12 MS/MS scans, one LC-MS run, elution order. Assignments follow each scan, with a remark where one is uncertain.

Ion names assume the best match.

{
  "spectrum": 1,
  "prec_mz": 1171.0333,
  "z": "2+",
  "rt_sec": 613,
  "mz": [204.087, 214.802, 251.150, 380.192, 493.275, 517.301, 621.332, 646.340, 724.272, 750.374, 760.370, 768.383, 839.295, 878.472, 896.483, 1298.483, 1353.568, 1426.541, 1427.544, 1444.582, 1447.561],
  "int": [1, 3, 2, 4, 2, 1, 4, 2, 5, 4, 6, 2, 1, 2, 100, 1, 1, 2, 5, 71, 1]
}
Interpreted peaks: none made
Proposed sequence: not identified
Measured neutral mass: 2340.052 Da

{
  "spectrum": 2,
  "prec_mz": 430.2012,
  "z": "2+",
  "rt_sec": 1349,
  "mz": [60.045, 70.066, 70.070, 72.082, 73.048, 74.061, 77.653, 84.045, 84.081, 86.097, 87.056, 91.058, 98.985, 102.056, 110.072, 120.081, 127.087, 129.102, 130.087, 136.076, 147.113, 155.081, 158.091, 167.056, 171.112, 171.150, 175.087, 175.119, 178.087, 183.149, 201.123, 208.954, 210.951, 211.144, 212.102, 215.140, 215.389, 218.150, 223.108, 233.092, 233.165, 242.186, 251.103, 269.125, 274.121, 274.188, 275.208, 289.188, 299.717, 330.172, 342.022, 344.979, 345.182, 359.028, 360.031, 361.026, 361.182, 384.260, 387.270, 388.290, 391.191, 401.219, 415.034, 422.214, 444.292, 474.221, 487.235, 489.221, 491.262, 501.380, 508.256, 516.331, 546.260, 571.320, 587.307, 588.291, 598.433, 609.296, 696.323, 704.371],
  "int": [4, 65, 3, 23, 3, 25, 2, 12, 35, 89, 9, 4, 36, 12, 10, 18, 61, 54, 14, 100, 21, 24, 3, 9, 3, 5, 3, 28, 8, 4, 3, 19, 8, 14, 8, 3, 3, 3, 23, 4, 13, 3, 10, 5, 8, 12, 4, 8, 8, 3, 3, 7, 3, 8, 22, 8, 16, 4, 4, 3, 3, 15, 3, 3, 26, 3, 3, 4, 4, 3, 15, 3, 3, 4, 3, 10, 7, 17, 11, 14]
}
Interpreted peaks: 175.119 [y1 +R], 361.182 [y3 +GE], 508.256 [y4 +F], 609.296 [y5 +T], 696.323 [y6 +S], 251.103 [b2 +YS], 158.091 [y1-NH3], 233.092 [b2-H2O], 223.108 [a2], 60.045 [imm. S], 74.061 [imm. T], 84.045 [imm. E-H2O], 102.056 [imm. E], 120.081 [imm. F], 136.076 [imm. Y]
Proposed sequence: YSTFGER - fair
Measured neutral mass: 858.388 Da

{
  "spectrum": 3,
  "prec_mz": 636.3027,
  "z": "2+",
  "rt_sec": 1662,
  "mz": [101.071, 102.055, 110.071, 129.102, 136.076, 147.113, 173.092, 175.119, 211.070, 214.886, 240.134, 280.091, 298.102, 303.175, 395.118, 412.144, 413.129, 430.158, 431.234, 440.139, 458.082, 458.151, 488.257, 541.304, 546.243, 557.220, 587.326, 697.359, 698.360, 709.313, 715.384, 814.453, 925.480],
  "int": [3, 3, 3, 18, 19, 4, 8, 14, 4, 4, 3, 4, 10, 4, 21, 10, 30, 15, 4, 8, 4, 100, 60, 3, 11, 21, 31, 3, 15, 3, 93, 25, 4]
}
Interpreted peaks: 175.119 [y1 +R], 303.175 [y2 +Q], 431.234 [y3 +Q], 488.257 [y4 +G], 587.326 [y5 +V], 715.384 [y6 +Q], 814.453 [y7 +V], 925.480 [y8 +E(-h2o)], 458.151 [b5], 557.220 [b6 +V], 698.360 [y6-NH3], 440.139 [b5-H2O], 430.158 [a5], 101.071 [imm. Q]
Proposed sequence: SGSDE(-h2o)VQVGQQR - speculative / SGSD(-h2o)EVQVGQQR - speculative / SGS(-h2o)DEVQVGQQR - speculative / S(-h2o)GSDEVQVGQQR - speculative
Too few site-determining ions to place the modification firmly.
Species: Homo sapiens
Measured neutral mass: 1270.591 Da

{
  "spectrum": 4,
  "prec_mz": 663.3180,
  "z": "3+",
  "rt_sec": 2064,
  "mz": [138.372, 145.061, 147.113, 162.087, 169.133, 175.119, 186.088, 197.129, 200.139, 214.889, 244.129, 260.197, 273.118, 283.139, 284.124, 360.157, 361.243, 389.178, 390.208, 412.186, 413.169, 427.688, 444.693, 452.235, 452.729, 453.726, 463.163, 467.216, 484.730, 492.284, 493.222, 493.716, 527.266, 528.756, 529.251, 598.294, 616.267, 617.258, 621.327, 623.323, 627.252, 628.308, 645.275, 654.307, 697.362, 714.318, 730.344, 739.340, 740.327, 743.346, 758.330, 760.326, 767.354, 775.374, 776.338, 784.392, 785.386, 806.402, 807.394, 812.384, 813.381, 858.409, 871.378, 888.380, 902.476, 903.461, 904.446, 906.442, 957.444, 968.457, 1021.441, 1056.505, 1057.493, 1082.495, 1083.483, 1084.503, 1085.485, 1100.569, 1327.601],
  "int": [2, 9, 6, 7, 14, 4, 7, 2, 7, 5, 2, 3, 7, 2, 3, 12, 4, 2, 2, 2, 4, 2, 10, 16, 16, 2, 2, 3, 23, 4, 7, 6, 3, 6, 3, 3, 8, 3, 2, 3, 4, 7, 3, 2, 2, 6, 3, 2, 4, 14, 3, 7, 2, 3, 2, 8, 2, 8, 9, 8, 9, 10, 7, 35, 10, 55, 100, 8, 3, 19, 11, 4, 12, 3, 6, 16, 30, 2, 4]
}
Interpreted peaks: 147.113 [y1 +K], 260.197 [y2 +L], 361.243 [y3 +T], 492.284 [y4 +M], 621.327 [y5 +Q(deam)], 807.394 [y7 +GQ(deam)], 904.446 [y8 +P], 452.729 [y8++], 1100.569 [y10 +PV], 858.409 [y15++], 145.061 [b2 +SG], 273.118 [b3 +Q], 360.157 [b4 +S], 760.326 [b7 +EDR], 888.380 [b8 +Q], 444.693 [b8++], 493.222 [b9++ +P], 1084.503 [b10 +V], 740.327 [b14-NH3++], 1056.505 [a10], 169.133 [internal PV-CO], 186.088 [internal GQ], 197.129 [internal PV], 284.124 [internal PGQ(deam)], 413.169 [internal PGQ(deam)Q(deam)]
Proposed sequence: SGQSEDRQPVPGQ(deam)Q(deam)MTLK - good
Precursor mass error: +0.3 ppm
Share of listed intensity explained: 44%
Backbone bonds with an ion: 13 of 17
Species: Homo sapiens
Measured neutral mass: 1986.932 Da

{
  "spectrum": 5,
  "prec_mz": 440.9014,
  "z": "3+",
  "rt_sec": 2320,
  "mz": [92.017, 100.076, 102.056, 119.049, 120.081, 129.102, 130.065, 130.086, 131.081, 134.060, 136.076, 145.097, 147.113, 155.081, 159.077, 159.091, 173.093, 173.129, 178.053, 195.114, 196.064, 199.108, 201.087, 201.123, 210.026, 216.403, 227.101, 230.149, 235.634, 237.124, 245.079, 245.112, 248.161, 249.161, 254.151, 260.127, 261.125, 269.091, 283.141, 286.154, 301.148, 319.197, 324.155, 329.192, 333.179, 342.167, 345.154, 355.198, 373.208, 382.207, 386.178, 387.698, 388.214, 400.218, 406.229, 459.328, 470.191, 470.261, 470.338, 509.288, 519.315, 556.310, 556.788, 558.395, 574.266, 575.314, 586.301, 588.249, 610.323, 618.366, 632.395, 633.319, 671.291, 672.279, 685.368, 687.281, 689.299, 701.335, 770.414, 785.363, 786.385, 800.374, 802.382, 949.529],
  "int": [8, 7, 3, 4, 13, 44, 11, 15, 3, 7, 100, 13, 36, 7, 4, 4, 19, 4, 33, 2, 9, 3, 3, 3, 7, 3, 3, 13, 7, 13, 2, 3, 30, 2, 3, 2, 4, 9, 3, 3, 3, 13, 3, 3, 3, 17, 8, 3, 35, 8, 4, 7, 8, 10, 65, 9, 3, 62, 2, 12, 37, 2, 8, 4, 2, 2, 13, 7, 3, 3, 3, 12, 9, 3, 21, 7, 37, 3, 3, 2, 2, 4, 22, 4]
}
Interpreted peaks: 147.113 [y1 +K], 248.161 [y2 +T], 319.197 [y3 +A], 406.229 [y4 +S], 519.315 [y5 +I], 632.395 [y6 +L], 509.288 [y9++ +RND], 610.323 [y10++ +W(ox)], 574.266 [b4], 689.299 [b5 +D], 345.154 [b5++], 802.382 [b6 +L], 129.102 [y1-H2O], 130.086 [y1-NH3], 230.149 [y2-H2O], 388.214 [y4-H2O], 671.291 [b5-H2O], 672.279 [b5-NH3], 785.363 [b6-NH3], 373.208 [internal ISAT], 386.178 [internal RND], 588.249 [internal W(ox)RND], 159.091 [imm. W]
Proposed sequence: TW(ox)RNDLISATK - good
Precursor mass error: -0.8 ppm
Share of listed intensity explained: 43%
Backbone bonds with an ion: 9 of 10
Species: Homo sapiens
Measured neutral mass: 1319.682 Da

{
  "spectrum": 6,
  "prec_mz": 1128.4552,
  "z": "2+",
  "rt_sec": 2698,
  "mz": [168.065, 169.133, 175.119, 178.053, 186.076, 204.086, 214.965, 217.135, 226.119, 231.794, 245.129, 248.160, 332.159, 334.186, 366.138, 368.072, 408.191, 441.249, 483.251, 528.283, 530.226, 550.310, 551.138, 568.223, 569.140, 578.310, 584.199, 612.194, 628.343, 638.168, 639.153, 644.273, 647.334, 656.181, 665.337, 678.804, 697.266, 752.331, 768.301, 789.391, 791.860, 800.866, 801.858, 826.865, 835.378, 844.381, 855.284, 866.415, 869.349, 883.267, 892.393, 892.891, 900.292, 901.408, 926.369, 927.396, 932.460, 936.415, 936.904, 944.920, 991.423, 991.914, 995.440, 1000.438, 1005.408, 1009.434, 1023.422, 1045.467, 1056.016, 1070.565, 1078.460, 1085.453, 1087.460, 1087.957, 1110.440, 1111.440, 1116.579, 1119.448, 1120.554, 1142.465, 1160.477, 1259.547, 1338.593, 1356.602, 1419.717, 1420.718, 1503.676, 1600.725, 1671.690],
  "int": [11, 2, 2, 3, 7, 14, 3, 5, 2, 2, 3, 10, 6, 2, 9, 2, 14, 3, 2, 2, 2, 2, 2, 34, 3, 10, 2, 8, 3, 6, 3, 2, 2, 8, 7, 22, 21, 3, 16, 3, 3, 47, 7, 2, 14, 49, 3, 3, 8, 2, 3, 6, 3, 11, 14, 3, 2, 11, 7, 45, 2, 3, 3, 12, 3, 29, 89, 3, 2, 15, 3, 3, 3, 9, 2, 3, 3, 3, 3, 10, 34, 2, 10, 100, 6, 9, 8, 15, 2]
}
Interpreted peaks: 248.160 [y2 +TK], 408.191 [y3 +C(cam)], 568.223 [y4 +C(cam)], 697.266 [y5 +E], 768.301 [y6 +A], 869.349 [y7 +T], 926.369 [y8 +G], 1023.422 [y9 +P], 1160.477 [y10 +H], 1259.547 [y11 +V], 1356.602 [y12 +P], 678.804 [y12++], 1503.676 [y13 +F], 752.331 [y13++], 1600.725 [y14 +P], 800.866 [y14++], 844.381 [y15++ +S], 901.408 [y16++ +N], 944.920 [y17++ +S], 1009.434 [y18++ +E], 368.072 [b3 +SC(triox)E], 656.181 [b6 +SNS], 1005.408 [y9-H2O], 1142.465 [y10-H2O], 1338.593 [y12-H2O], 791.860 [y14-H2O++], 835.378 [y15-H2O++], 892.393 [y16-H2O++], 892.891 [y16-NH3++], 936.415 [y17-NH3++], 1000.438 [y18-H2O++], 551.138 [b5-H2O], 638.168 [b6-H2O], 639.153 [b6-NH3], 883.267 [b8-NH3], 1119.448 [parent-H2O++], 217.135 [internal PF-CO], 245.129 [internal PF], 332.159 [internal SPF], 334.186 [internal PVH], 441.249 [internal PFPV], 578.310 [internal PFPVH]
Proposed sequence: SC(triox)ESNSPFPVHPGTAEC(cam)C(cam)TK - good
Precursor mass error: +1.3 ppm
Share of listed intensity explained: 78%
Backbone bonds with an ion: 17 of 19
Species: Homo sapiens
Measured neutral mass: 2254.896 Da

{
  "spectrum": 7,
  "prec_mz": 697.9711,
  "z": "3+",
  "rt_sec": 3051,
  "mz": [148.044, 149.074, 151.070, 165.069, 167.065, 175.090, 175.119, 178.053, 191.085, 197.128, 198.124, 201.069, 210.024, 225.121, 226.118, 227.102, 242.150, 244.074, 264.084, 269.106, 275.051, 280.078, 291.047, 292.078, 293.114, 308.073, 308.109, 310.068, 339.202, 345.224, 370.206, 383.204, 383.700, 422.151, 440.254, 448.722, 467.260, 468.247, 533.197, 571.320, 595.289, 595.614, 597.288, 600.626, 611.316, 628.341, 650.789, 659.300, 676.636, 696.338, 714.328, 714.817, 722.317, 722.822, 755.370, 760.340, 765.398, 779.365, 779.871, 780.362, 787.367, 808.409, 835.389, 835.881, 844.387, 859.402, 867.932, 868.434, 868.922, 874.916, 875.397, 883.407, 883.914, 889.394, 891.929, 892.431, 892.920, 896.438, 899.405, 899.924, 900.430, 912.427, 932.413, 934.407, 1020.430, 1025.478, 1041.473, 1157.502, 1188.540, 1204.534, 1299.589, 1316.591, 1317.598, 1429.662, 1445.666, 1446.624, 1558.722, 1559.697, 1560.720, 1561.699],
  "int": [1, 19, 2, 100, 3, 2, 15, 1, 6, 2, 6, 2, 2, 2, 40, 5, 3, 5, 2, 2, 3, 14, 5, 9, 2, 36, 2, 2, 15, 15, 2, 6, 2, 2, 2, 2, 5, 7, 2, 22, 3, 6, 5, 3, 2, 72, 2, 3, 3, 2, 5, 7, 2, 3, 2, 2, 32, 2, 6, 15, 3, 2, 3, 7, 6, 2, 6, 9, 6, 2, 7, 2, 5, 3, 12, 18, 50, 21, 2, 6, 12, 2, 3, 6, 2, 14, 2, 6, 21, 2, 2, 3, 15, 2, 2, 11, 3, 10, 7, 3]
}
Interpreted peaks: 175.119 [y1 +R], 345.224 [y3 +GL], 571.320 [y5 +PE], 628.341 [y6 +G], 765.398 [y7 +H], 383.204 [y7++], 896.438 [y8 +M], 448.722 [y8++], 1025.478 [y9 +E], 1188.540 [y10 +Y], 1317.598 [y11 +Q(deam)], 659.300 [y11++], 1446.624 [y12 +Q(deam)], 1559.697 [y13 +L], 780.362 [y13++], 844.387 [y14++ +Q], 892.920 [y15++ +P], 595.614 [y15+++], 308.073 [b2 +M(ox)C(cam)], 611.316 [y6-NH3], 1299.589 [y11-H2O], 650.789 [y11-NH3++], 714.817 [y12-H2O++], 835.389 [y14-H2O++], 835.881 [y14-NH3++], 883.914 [y15-H2O++], 244.074 [b2-CH4SO], 280.078 [a2], 676.636 [parent-CH4SO+++], 198.124 [internal PQ-CO], 226.118 [internal PQ], 227.102 [internal PE], 242.150 [internal QL], 269.106 [internal MH], 293.114 [internal Q(deam)Y], 339.202 [internal PQL], 468.247 [internal PQLQ(deam)], 597.288 [internal PQLQ(deam)Q(deam)]
Proposed sequence: M(ox)C(cam)PQLQ(deam)Q(deam)YEMHGPEGLR - good / M(ox)C(cam)PQ(deam)LQQ(deam)YEMHGPEGLR - speculative
Too few site-determining ions to place the modification firmly.
Precursor mass error: +2.6 ppm
Share of listed intensity explained: 60%
Backbone bonds with an ion: 13 of 16
Species: Homo sapiens
Measured neutral mass: 2090.891 Da

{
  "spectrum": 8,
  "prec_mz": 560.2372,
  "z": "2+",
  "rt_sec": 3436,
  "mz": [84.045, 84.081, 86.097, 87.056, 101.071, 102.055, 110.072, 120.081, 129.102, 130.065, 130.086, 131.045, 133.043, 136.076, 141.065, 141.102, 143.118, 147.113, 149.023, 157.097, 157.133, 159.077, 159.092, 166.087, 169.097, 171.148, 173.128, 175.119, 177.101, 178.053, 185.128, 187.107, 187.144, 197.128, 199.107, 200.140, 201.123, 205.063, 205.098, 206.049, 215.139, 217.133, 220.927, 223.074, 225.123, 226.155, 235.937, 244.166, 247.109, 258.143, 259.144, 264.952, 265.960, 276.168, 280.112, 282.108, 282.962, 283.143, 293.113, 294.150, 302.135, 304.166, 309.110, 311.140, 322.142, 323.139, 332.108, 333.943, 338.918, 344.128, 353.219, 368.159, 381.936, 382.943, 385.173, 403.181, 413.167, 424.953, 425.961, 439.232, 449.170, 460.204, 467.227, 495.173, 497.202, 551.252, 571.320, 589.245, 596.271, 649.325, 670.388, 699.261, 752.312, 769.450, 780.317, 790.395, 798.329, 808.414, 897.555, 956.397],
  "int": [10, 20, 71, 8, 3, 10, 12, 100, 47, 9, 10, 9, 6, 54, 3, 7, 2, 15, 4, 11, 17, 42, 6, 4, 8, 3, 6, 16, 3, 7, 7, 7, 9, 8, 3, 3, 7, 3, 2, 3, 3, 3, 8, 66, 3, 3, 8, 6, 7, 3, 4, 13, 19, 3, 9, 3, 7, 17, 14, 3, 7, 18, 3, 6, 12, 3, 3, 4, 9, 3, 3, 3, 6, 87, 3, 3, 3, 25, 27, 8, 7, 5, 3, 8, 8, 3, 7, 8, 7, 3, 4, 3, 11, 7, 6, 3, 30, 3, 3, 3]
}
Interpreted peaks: 223.074 [y2 +M(ox)G], 322.142 [y3 +V], 157.097 [b2 +VG], 304.166 [b3 +F], 467.227 [b4 +Y], 596.271 [b5 +E], 798.329 [b7 +SD], 159.077 [y2-CH4SO], 205.063 [y2-H2O], 258.143 [y3-CH4SO], 460.204 [y5-CH4SO], 589.245 [y6-CH4SO], 752.312 [y7-CH4SO], 956.397 [y9-CH4SO], 780.317 [b7-H2O], 129.102 [a2], 276.168 [a3], 439.232 [a4], 302.135 [internal SDV], 332.108 [internal ESD], 368.159 [internal GFY], 449.170 [internal SDVM(ox)], 495.173 [internal YESD], 497.202 [internal GFYE], 84.045 [imm. E-H2O], 102.055 [imm. E], 120.081 [imm. F], 136.076 [imm. Y]
Proposed sequence: VGFYESDVM(ox)G - firm
Precursor mass error: +0.7 ppm
Share of listed intensity explained: 43%
Backbone bonds with an ion: 6 of 9
Species: Homo sapiens
Measured neutral mass: 1118.460 Da

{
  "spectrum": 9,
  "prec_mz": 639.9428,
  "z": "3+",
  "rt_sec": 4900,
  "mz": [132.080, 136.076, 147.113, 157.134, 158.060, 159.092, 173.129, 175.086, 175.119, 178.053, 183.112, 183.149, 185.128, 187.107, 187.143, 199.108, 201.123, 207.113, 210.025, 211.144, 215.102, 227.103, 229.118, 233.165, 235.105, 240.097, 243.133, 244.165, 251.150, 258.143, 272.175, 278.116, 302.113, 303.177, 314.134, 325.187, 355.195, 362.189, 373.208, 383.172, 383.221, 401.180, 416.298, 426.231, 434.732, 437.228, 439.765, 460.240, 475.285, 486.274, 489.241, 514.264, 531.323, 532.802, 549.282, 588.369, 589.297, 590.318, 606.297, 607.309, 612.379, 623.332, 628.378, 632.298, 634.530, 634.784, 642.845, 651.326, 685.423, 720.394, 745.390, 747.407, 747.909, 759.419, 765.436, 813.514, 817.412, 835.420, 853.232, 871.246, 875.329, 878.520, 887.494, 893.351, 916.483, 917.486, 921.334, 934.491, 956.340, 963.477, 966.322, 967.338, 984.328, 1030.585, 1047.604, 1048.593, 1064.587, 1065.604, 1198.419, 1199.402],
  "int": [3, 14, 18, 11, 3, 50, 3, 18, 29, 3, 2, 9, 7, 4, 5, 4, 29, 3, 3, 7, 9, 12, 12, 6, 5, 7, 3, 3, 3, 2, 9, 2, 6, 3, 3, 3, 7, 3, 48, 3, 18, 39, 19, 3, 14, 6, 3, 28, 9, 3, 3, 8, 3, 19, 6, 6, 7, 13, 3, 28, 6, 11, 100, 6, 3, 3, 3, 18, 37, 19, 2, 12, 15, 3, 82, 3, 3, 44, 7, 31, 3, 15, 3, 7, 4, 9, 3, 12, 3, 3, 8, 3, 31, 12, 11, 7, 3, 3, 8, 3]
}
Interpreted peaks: 147.113 [y1 +K], 373.208 [y3 +PE], 187.107 [y3++], 460.240 [y4 +S], 607.309 [y5 +F], 720.394 [y6 +L], 835.420 [y7 +D], 934.491 [y8 +V], 871.246 [b7], 984.328 [b8 +L], 1198.419 [b10 +VD], 258.143 [y2-H2O], 355.195 [y3-H2O], 589.297 [y5-H2O], 817.412 [y7-H2O], 916.483 [y8-H2O], 240.097 [b2-H2O], 853.232 [b7-H2O], 966.322 [b8-H2O], 956.340 [a8], 314.134 [internal SPE]
Proposed sequence: EQLQDM(ox)GLVDLFSPEK plus an iron(III) ion in place of three protons (+52.911 Da), site not determined - good
Species: Homo sapiens
Measured neutral mass: 1916.807 Da

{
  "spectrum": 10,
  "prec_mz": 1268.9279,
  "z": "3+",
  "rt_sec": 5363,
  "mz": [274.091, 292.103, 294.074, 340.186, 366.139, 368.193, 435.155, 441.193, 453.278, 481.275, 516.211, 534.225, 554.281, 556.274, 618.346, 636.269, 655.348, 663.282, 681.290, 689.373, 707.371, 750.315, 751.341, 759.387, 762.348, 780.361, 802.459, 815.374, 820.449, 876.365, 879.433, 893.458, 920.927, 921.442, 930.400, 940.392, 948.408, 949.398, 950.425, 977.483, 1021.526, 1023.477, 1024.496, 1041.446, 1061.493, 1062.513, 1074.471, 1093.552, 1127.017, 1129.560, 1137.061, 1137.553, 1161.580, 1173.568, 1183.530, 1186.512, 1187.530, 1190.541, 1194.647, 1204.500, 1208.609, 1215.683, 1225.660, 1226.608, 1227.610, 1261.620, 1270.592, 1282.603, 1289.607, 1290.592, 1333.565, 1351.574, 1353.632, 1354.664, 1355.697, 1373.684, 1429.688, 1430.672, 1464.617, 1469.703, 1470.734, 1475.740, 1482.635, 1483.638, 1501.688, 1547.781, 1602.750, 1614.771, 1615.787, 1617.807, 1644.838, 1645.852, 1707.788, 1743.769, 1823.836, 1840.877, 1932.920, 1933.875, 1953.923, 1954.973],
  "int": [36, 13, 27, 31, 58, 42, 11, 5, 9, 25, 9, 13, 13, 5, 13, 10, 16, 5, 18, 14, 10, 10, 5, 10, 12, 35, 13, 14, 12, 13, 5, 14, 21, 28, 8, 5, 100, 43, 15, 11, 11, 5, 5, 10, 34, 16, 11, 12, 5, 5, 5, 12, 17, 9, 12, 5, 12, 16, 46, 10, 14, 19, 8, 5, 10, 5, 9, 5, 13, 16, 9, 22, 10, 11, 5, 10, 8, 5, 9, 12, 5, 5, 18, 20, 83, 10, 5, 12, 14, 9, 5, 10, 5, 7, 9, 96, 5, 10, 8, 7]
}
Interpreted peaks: none made
Proposed sequence: no peptide assigned
Measured neutral mass: 3803.762 Da

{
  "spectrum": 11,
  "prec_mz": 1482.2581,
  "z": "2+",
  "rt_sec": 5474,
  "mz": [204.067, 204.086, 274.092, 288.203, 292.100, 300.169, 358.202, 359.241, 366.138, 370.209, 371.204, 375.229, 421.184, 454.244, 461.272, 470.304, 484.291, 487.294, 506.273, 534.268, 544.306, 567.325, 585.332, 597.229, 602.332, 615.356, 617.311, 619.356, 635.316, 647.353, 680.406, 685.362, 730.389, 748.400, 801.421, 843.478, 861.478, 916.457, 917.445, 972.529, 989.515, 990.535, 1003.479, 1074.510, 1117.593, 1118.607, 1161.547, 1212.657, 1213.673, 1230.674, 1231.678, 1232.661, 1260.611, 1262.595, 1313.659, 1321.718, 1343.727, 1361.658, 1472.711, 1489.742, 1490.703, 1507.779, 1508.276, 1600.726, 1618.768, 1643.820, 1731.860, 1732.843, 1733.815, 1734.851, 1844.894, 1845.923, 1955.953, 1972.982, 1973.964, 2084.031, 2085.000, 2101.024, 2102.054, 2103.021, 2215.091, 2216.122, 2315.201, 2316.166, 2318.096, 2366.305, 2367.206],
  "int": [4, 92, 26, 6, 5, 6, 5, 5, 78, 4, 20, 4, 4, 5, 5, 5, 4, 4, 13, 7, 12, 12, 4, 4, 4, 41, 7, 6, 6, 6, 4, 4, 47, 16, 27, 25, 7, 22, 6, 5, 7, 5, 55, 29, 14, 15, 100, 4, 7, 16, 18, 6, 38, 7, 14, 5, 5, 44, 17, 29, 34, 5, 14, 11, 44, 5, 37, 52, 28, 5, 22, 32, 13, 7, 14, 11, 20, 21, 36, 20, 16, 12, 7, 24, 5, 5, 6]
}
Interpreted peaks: 288.203 [y2 +LR], 359.241 [y3 +A], 487.294 [y4 +Q], 615.356 [y5 +Q], 730.389 [y6 +D], 801.421 [y7 +A], 916.457 [y8 +D], 1003.479 [y9 +S], 1074.510 [y10 +A], 1161.547 [y11 +S], 1260.611 [y12 +V], 1361.658 [y13 +T], 1490.703 [y14 +Q(deam)], 1732.843 [y16 +LE], 1845.923 [y17 +L], 1973.964 [y18 +Q], 2102.054 [y19 +Q], 2215.091 [y20 +I], 2316.166 [y21 +T], 300.169 [b2 +LW], 371.204 [b3 +A], 534.268 [b4 +Y], 647.353 [b5 +L], 748.400 [b6 +T], 861.478 [b7 +I], 1117.593 [b9 +QQ], 1230.674 [b10 +L], 1472.711 [y14-H2O], 1955.953 [y18-H2O], 2084.031 [y19-H2O], 2085.000 [y19-NH3], 843.478 [b7-H2O], 972.529 [b8-NH3], 1212.657 [b10-H2O], 1213.673 [b10-NH3], 2216.122 [b20-NH3], 506.273 [a4], 619.356 [a5], 370.209 [internal IQQ], 421.184 [internal WAY], 1231.678 [b10 iso1]
Proposed sequence: LWAYLTIQQLLEQ(deam)TVSASDADQQALR isolated at M+1 - fair / LWAYLTIQ(deam)QLLEQTVSASDADQQALR isolated at M+1 - speculative
Species: Homo sapiens
Measured neutral mass: 2962.502 Da (M+1 peak)

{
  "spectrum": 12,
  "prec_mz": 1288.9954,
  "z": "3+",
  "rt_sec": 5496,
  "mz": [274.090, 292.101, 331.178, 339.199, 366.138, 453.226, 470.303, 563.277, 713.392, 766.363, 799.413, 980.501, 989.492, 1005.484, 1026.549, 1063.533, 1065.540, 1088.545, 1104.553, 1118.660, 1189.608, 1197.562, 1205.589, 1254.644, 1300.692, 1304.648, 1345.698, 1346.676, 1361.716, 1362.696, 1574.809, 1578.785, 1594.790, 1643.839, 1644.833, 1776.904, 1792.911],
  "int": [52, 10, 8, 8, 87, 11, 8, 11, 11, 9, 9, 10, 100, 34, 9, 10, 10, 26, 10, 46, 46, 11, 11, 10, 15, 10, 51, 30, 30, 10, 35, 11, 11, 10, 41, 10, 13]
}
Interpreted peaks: 563.277 [y4], 989.492 [y8], 1088.545 [y9 +V], 1189.608 [y10 +T], 1345.698 [y12 +GV], 1644.833 [y15 +AEV], 766.363 [b6], 1065.540 [b8 +WI], 1594.790 [b12], 1792.911 [b14 +VV]
Proposed sequence: KYFPETWIW(ox)DLVVVNSAGVAEVGVTVPDTITEWK - speculative / KYFPETW(ox)IWDLVVVNSAGVAEVGVTVPDTITEWK - speculative
Too few site-determining ions to place the modification firmly.
Measured neutral mass: 3863.964 Da

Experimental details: Derived from Homo sapiens. Recorded for this sample: material: depleted plasma; treatment: adalimumab; clinical group: axial spondyloarthritis, non-responder. Digestion of the proteins employed trypsin. Note that the instrument was Q Exactive HF.